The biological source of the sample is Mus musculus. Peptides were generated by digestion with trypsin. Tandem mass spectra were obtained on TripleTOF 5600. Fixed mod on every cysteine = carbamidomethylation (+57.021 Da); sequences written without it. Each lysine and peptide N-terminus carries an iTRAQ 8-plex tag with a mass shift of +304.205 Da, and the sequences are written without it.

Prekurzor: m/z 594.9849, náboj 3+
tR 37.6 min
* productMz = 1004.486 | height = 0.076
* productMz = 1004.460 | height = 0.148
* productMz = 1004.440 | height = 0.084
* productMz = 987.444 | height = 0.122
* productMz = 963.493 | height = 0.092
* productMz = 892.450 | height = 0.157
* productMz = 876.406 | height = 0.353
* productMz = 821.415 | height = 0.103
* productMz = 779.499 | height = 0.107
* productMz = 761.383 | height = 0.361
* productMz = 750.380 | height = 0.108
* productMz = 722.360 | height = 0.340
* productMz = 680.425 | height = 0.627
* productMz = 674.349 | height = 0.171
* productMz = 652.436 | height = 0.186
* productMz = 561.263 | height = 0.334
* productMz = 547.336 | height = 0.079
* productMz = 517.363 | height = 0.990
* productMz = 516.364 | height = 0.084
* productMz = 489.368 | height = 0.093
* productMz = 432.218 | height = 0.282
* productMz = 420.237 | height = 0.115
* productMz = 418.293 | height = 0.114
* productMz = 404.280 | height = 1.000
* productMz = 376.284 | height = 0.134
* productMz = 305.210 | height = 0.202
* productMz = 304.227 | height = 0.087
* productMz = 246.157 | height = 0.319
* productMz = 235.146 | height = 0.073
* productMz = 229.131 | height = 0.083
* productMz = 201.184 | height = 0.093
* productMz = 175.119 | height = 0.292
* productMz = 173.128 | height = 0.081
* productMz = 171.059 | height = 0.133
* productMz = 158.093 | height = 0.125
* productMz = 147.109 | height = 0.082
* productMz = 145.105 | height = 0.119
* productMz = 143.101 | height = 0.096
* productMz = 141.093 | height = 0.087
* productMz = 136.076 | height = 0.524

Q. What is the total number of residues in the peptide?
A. Length: 13 residues.

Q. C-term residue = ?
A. The residue is arginine (R).

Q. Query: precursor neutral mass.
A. It is 1781.933 Da, since (m/z − 1.00728) × 3 gives that value.

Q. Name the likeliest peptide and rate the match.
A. {"VLYVQDSLEGEAR": 0.99}

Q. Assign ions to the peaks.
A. b_1 (404.28), b_2 (517.36), b_3 (680.43), immonium Y (136.08), y_7 (761.38), y_8 (876.41), y_5 (561.26), y_2 (246.16), y_1 (175.12), y_4 (432.22), a_3 (652.44), y_6 (674.35), y_9 (1004.46), a_1 (376.28), y_1-17 (158.09), y_9-17 (987.44), b_4 (779.50), a_2 (489.37), y_2-17 (229.13)

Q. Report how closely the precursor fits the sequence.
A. m/z calculated: 594.9895. Resulting error: -7.7 ppm.

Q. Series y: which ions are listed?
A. y1, y2, y4, y5, y6, y7, y8 and y9.